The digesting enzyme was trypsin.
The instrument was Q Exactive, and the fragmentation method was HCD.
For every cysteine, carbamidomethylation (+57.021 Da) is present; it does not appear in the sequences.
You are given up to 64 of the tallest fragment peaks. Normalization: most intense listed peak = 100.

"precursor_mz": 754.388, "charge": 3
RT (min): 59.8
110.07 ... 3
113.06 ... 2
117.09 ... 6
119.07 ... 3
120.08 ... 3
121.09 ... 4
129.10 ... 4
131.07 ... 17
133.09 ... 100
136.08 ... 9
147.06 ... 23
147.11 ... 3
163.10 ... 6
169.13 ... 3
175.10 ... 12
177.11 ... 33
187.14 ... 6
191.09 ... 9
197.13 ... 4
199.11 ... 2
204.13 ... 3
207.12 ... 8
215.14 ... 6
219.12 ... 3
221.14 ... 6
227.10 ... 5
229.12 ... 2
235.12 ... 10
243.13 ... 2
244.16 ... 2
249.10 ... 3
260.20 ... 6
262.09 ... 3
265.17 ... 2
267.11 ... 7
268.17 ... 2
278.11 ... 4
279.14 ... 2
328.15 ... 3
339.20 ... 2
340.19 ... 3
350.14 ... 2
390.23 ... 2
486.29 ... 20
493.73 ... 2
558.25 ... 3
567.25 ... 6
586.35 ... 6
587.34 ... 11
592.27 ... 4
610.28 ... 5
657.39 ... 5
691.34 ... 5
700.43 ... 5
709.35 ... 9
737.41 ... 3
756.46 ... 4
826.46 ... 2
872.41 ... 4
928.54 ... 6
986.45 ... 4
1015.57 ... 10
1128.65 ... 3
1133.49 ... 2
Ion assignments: y1 +K at 147.11, y2 +I at 260.20, y4 +PE at 486.29, y5 +T at 587.34, y6 +I at 700.43, y8 +DL at 928.54, y9 +S at 1015.57, y10 +L at 1128.65, b2 +EH at 267.11, b5 +TLE at 610.28, b6 +V at 709.35, b7 +Y at 872.41, b8 +N at 986.45, b8²⁺ at 493.73, b9 +M(ox) at 1133.49, b9²⁺ at 567.25, y1-H2O at 129.10, b2-H2O at 249.10, b3-H2O at 350.14, b5-H2O at 592.27, b6-H2O at 691.34, b9-H2O²⁺ at 558.25, TPE internal at 328.15, PEI internal at 340.19, imm. H at 110.07, imm. Y at 136.08
Suggested sequence: EHTLEVYNM(ox)LSDLITPEIK
Confidence: 0.99
Competing matches: none
Chemical formula: C100H161N23O34S | Matched intensity: 31% | Residues the ladder does not order: E1-H2, T3-E5, D12-L13, P16-E17